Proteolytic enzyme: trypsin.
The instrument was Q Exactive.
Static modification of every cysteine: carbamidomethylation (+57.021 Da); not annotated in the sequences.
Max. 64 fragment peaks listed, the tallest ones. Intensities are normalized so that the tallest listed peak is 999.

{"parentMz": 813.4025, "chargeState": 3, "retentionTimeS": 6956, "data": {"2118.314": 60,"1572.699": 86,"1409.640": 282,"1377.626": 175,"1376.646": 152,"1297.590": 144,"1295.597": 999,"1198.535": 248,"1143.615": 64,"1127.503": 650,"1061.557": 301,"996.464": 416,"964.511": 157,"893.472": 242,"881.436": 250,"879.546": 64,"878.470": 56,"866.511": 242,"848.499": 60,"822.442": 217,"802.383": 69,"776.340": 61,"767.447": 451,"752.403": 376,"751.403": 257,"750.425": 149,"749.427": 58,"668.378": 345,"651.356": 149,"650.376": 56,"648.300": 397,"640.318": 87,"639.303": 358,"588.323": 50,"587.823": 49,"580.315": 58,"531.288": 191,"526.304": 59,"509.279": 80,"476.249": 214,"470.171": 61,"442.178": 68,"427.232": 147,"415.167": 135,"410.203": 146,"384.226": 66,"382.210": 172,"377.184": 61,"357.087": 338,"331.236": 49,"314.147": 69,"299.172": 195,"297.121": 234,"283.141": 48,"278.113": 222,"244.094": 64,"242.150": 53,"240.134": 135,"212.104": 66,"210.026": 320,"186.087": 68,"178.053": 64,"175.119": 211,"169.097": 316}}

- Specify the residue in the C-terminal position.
  Arginine, written R.

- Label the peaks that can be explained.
  175.12 (y1+ +R) | 476.25 (y4+ +TAE) | 639.30 (y5+ +Y) | 752.40 (y6+ +L) | 881.44 (y7+ +E) | 996.46 (y8+ +D) | 1127.50 (y9+ +M) | 1198.54 (y10+ +A) | 1295.60 (y11+ +P) | 648.30 (y11++) | 1409.64 (y12+ +N) | 1572.70 (y13+ +Y) | 186.09 (b2+ +QG) | 314.15 (b3+ +Q) | 427.23 (b4+ +I) | 526.30 (b5+ +V) | 668.38 (b7+ +AA) | 767.45 (b8+ +V) | 866.51 (b9+ +V) | 1143.62 (b11+ +YN) | 297.12 (b3-NH3+) | 410.20 (b4-NH3+) | 509.28 (b5-NH3+) | 580.32 (b6-NH3+) | 651.36 (b7-NH3+) | 749.43 (b8-H2O+) | 750.43 (b8-NH3+) | 848.50 (b9-H2O+) | 169.10 (int PA) | 212.10 (int NP) | 242.15 (int QI) | 278.11 (int YN) | 283.14 (int NPA) | 299.17 (int GQI) | 377.18 (int VYN) | 415.17 (int PAMD)

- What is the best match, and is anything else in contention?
  QGQIVAAVVYNPAMDELYTAER
Assignment confidence: high

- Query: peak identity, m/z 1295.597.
  At m/z 1295.597: y11+, corresponding to the last 11 residues (PAMDELYTAER), charge 1+.

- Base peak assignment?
  Peak at m/z 1295.597, assigned y11+: the last 11 residues (PAMDELYTAER), charge 1+.